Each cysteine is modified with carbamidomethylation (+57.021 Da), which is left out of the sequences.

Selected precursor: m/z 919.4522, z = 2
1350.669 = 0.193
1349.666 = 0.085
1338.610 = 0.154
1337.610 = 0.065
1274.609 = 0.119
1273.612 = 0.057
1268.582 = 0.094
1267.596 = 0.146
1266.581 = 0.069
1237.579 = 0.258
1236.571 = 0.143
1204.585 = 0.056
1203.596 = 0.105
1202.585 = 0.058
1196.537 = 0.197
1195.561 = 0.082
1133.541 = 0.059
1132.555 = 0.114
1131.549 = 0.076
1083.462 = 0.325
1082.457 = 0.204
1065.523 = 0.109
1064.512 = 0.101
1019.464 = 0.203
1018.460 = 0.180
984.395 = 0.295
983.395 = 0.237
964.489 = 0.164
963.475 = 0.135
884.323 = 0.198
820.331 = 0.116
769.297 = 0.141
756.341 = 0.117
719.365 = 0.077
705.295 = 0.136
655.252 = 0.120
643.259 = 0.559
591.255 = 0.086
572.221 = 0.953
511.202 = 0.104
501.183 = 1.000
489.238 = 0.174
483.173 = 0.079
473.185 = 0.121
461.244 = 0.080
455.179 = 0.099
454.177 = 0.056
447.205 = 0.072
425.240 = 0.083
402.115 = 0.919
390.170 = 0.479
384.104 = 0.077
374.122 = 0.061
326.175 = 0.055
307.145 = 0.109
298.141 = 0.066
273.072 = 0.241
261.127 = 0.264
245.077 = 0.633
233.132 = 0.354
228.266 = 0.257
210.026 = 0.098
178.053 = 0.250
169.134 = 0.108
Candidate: M[Oxidation]IEVIGDTPFTQDDLK (90%)
Modified residues: oxidation on M1 | Formula: C80H128N18O29S | Calculated monoisotopic mass: 1836.8815 Da | Error: +4.5 ppm | Neutral mass: 1836.890 Da | Stretches of unproven order: M1-I2, G6-D7, P9-F10, T11-K16
Marked peaks:
719.365 y6
963.475 y8
1064.512 y9
1236.571 y11
1349.666 y12
261.127 b2
390.170 b3
489.238 b4
425.240 b4-CH4SO
1202.585 b11-H2O
233.132 a2
461.244 a4
1065.523 y9 isotope

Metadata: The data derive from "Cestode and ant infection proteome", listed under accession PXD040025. The sample under study is from Temnothorax nylanderi. The protease used was trypsin. The instrument was Q Exactive HF, and the fragmentation method was HCD.